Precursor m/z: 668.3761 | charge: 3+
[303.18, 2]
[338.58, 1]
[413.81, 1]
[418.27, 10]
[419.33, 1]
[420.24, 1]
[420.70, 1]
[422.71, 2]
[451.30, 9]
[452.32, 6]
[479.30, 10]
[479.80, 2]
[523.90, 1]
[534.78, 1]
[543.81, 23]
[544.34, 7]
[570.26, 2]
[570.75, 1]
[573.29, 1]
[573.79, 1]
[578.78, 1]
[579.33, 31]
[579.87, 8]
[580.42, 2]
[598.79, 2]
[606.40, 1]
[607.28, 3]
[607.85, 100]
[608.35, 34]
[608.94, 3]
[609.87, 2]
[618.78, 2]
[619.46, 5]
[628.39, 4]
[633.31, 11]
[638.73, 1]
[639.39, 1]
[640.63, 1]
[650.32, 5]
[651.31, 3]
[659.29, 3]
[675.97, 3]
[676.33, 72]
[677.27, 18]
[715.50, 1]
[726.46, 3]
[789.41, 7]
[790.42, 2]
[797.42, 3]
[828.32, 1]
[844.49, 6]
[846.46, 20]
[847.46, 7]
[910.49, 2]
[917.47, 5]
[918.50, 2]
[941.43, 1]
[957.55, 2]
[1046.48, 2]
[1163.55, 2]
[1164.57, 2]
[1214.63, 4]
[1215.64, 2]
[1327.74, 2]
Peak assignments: 303.18 (y2), 676.33 (y5), 789.41 (y6), 846.46 (y7), 917.47 (y8), 1046.48 (y9), 418.27 (b1), 628.39 (b3), 844.49 (b5), 479.30 (b6++), 543.81 (b7++), 1214.63 (b9), 607.85 (b9++), 1327.74 (b10), 659.29 (y5-NH3), 570.26 (b8-H2O++), 579.33 (y4 or b8++), 419.33 (b1 isotope), 677.27 (y5 isotope), 790.42 (y6 isotope), 847.46 (y7 isotope), 918.50 (y8 isotope), 1215.64 (b9 isotope)
Interpretation: (tmtpro)-IPLSELEAGIPFEQR
Confidence: very high
Lower-ranked matches: -
Calculated monoisotopic mass: 2002.1060 Da | Mass error: +0.2 ppm | Bond coverage: 9 of 14 | Organism: Streptomyces formicae | Measured neutral mass: 2002.106 Da

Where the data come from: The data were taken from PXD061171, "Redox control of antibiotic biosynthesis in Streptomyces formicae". Sample source (organism): Streptomyces formicae. Recorded for this sample: material: whole-cell biomass; medium: SFM agar; time: 5 days growth. Proteolytic enzyme: trypsin. Setup: Orbitrap Eclipse, CID. Expect fragment mass errors of up to 0.5 m/z.